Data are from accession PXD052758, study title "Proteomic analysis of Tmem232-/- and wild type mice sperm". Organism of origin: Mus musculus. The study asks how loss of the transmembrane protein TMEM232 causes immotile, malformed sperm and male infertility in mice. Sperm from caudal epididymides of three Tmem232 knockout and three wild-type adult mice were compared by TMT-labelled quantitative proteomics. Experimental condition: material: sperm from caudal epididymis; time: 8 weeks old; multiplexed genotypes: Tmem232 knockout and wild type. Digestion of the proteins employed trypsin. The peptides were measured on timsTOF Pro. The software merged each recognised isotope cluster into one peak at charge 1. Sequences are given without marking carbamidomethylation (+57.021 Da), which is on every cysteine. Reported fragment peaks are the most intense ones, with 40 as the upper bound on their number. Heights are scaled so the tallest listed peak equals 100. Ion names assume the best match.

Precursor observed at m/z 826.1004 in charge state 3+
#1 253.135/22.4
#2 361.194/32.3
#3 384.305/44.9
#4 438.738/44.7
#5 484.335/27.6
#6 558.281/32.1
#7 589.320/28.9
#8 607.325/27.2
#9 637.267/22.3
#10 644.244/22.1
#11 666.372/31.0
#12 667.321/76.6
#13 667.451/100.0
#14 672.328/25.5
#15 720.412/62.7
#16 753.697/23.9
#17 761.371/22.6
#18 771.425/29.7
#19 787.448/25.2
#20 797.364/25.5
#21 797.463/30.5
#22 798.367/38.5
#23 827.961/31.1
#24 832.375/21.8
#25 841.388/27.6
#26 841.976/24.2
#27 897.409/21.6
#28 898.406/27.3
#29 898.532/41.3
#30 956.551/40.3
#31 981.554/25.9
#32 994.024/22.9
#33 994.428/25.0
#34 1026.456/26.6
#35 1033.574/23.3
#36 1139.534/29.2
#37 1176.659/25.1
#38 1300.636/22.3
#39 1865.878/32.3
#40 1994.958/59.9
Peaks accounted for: 667.451: b7 | 667.321: y6 | 898.532: b9 | 1139.534: y10 | 1026.456: y9 | 761.371: y14 2+
Hits: {"KGLIAAICAGPTALLAHEVGFGCK and a sodium ion in place of a proton (+21.982 Da), position not fixed by the fragments": "weak, 40%"}